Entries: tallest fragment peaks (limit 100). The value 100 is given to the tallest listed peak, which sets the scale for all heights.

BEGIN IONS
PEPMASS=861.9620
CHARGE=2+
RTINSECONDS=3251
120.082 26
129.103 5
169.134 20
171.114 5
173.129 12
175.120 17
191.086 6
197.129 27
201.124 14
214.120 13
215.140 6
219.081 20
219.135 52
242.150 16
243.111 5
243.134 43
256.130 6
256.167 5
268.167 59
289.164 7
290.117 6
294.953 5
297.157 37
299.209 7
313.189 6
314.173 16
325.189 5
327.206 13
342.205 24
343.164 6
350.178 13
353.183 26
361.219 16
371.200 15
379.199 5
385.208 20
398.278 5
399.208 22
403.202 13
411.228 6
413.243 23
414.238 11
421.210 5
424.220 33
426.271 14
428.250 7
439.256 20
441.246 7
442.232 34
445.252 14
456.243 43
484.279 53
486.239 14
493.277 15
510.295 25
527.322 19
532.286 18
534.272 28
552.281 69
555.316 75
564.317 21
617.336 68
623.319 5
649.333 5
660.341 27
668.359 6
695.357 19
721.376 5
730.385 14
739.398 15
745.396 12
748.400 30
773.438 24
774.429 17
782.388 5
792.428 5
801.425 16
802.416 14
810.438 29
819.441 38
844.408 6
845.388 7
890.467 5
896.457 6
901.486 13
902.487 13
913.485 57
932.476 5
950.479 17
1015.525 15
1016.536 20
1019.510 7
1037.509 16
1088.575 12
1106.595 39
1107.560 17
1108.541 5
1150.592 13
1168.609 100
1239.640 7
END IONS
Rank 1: LEVAAAPGTPAQPVAMSL
Probability: 99%
Modified residues: none
Monoisotopic mass: 1721.9022 Da
From protein: COMM domain-containing protein 4 (COMMD4, Q9H0A8)
Species: Homo sapiens
Neutral mass: 1721.909 Da
Order taken from the database: L1-E2, P7-T9, P10-A11, P13-V14, S17-L18
Fragment matches: 201.124 (y2-H2O+) | 214.120 (AAA internal) | 215.140 (a2+) | 219.135 (y2+) | 242.150 (VAA internal) | 243.134 (b2+) | 256.130 (PGT internal) | 268.167 (PVA internal) | 290.117 (AMS internal) | 297.157 (PAQ internal) | 313.189 (VAAA internal) | 325.189 (QPV internal) | 342.205 (b3+) | 350.178 (y3+) | 353.183 (PGTP internal) | 399.208 (PVAM internal) | 403.202 (y4-H2O+) | 413.243 (b4+) | 421.210 (y4+) | 424.220 (PGTPA internal) | 484.279 (b5+) | 486.239 (PVAMS internal) | 493.277 (PAQPV internal) | 527.322 (a6+) | 552.281 (PGTPAQ internal) | 555.316 (b6+) | 564.317 (PAQPVA internal) | 617.336 (y6+) | 745.396 (y7+) | 792.428 (b9-H2O+) | 810.438 (b9+) | 896.457 (y9-NH3+) | 913.485 (y9+) | 1088.575 (b12-H2O+) | 1106.595 (b12+) | 1150.592 (y12-H2O+) | 1168.609 (y12+) | 1239.640 (y13+)

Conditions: Sample species: Homo sapiens. Fragmented by HCD.